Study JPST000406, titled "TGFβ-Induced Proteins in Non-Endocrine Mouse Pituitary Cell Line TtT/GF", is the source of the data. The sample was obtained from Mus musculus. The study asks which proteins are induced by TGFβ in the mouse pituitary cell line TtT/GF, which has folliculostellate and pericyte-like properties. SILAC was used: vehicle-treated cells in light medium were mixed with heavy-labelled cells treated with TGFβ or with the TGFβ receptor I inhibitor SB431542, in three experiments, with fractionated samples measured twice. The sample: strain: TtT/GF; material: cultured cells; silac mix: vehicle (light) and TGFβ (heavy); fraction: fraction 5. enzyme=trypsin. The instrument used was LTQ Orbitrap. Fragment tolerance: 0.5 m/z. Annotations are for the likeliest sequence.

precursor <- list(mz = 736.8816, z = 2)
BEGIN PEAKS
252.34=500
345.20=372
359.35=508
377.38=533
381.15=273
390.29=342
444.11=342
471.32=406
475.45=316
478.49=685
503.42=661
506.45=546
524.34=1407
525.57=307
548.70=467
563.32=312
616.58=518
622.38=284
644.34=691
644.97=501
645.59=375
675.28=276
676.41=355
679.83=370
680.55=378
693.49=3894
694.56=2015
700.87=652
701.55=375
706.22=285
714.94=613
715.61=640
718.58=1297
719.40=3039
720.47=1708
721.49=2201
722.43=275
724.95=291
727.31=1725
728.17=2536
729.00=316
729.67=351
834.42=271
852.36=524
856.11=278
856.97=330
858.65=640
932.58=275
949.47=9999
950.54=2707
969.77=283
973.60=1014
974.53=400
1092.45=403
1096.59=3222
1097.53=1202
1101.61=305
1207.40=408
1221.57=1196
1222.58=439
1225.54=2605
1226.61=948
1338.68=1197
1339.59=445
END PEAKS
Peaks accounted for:
y2 +AR[Label:13C(6)]	252.34
y3 +E	381.15
y6 +PNE	721.49
y7 +M	852.36
y8 +P	949.47
y9 +F	1096.59
y10 +E	1225.54
y11 +I	1338.68
b3 +K[Label:13C(6)]IE	377.38
b4 +F	524.34
b9	1092.45
b10 +E	1221.57
y7-H2O	834.42
b3-H2O	359.35
b4-H2O	506.45
precursor-H2O^2	728.17
y6 isotope	722.43
y8 isotope	950.54
y9 isotope	1097.53
b10 isotope	1222.58
y10 isotope	1226.61
y11 isotope	1339.59
Suggested sequence: K[Label:13C(6)]IEFPMPNEEAR[Label:13C(6)] (secure)
PTMs: a heavy SILAC label on K1 and a heavy SILAC label on R12; Calculated mass: 1471.7532 Da; Matched intensity: 54%; Source protein: 26S proteasome regulatory subunit 6A (Psmc3, O88685); Position in protein: 354-365; Taxon: Mus musculus; Precursor neutral mass: 1471.749 Da